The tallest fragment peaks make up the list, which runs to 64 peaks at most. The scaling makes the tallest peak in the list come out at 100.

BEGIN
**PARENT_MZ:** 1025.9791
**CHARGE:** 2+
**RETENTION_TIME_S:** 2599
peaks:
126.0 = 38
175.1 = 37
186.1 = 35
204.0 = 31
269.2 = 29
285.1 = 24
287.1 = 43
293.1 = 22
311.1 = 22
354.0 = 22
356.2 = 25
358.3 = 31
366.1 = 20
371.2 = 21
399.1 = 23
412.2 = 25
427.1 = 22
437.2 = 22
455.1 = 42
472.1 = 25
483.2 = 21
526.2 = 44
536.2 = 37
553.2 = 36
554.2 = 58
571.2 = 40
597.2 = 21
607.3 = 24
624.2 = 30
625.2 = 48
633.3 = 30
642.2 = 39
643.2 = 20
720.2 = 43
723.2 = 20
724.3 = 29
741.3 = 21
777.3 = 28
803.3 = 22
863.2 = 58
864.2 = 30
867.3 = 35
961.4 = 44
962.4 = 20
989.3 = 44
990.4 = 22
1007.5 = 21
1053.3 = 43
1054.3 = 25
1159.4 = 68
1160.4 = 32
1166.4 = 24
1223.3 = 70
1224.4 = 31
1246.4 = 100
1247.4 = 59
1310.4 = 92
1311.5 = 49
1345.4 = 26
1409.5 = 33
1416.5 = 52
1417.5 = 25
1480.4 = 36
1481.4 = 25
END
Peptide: ATNAGGVAVSGLE(+57.02)M(+15.99)SQNSER
Conf.: 70%
Alternatives: none in contention
Observed mass: 2049.944 Da
Peak labels: 175.1: y1, 287.1: b3, 455.1: b6-NH3, 472.1: b6, 553.2: b7-H2O, 554.2: b7-NH3, 571.2: b7, 624.2: b8-H2O, 625.2: b8-NH3, 633.3: y5, 642.2: b8, 643.2: b8 iso1, 720.2: y6, 723.2: b9-H2O, 724.3: b9-NH3, 741.3: b9, 867.3: y7, 1053.3: y8, 1054.3: y8 iso1, 1166.4: y9, 1223.3: y10, 1224.4: y10 iso1, 1310.4: y11, 1311.5: y11 iso1, 1409.5: y12, 1480.4: y13, 1481.4: y13 iso1

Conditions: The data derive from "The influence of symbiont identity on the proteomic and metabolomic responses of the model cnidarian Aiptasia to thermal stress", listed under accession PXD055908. The sample analysed here came from Exaiptasia diaphana. The proteins were cleaved with trypsin. Instrument and fragmentation method: Orbitrap Fusion Lumos, HCD. Fragments were measured at unit resolution, so match them within 0.5 m/z.